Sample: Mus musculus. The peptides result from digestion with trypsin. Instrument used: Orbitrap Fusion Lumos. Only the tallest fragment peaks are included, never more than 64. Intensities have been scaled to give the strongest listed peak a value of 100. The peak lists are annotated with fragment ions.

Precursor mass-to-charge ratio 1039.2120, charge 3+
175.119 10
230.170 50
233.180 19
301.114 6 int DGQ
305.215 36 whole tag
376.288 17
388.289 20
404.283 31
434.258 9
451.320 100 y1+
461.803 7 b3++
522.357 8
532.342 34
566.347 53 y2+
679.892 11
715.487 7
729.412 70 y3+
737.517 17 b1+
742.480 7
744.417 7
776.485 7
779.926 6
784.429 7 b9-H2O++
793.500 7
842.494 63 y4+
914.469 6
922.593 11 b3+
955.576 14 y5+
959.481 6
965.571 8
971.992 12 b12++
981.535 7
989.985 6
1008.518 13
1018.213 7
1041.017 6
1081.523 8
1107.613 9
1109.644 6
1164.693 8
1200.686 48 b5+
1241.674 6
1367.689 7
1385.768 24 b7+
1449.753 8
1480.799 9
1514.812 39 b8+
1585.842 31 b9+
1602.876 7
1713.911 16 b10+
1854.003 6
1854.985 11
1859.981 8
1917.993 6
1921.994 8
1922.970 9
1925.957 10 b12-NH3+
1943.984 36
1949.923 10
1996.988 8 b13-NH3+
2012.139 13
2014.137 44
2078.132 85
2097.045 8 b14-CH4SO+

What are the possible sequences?
[TMTpro]-K[TMTpro]GQYDGQEAQNDAM[Oxidation]ILYDK[TMTpro]
Confidence in the match: almost certain
Close rivals: n/a

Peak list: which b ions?
b1, b3, b5, b7, b8, b9, b10 and b12.

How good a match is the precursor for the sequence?
Since the calculated m/z is 1039.2111, the error works out to +0.9 ppm.